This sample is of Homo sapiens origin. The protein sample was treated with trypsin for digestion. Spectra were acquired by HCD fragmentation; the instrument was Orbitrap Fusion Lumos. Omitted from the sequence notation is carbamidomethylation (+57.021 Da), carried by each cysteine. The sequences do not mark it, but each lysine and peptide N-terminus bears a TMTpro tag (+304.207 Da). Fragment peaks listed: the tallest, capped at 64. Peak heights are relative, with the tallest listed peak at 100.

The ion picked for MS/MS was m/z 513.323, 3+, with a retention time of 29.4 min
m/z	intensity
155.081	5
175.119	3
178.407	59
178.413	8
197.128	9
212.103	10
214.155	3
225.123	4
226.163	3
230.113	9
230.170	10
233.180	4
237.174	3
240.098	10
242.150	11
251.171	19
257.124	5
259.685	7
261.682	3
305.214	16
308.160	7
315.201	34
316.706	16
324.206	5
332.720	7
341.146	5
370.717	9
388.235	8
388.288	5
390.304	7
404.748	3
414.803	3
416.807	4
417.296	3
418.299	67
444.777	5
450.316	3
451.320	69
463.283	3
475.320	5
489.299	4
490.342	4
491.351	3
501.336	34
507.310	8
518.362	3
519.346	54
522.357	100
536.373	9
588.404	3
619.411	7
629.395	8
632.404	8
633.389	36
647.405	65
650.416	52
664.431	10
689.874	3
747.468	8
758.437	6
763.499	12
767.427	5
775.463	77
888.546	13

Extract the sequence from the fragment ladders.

Converting the precursor at m/z 513.323 (3+) to neutral mass gives 1536.947 Da.

The y series is read from the C-terminus and starts from water plus a proton (19.018):
y1 451.320: +432.302 = K(+304.21)
y2 522.357: +71.037 = A
y3 650.416: +128.059 = Q
y4 763.499: +113.083 = L/I
From the last y ion to the intact peptide (MH+): 774.46 = a gap (residues unknown)

b ladder, read from the N-terminal end, beginning with a proton (1.007):
b1 418.299: +417.292 = L/I with the terminal +304.21
b2 519.346: +101.047 = T
b3 647.405: +128.059 = Q
b4 775.463: +128.058 = Q
b5 888.546: +113.083 = L/I
Difference between MH+ less water and the last b ion: 631.40 = a gap (residues unknown)

Peptide matched to the spectrum: LTQQLQAK, computed mass 1536.948 Da. The ladders do not distinguish L from I.

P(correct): 99%
Marked peaks:
- 451.32: y1
- 226.16: y1++
- 522.36: y2
- 261.68: y2++
- 650.42: y3
- 763.50: y4
- 418.30: b1
- 519.35: b2
- 647.41: b3
- 775.46: b4
- 888.55: b5
- 632.40: y3-H2O
- 633.39: y3-NH3
- 501.34: b2-H2O
- 629.40: b3-H2O
- 758.44: b4-NH3
- 390.30: a1
- 491.35: a2
- 619.41: a3
- 747.47: a4
- 212.10: internal-TQ-H2O
- 214.16: internal-QL-CO
- 230.11: internal-TQ
- 242.15: internal-QL
- 257.12: internal-QQ
- 305.21: cleaved tag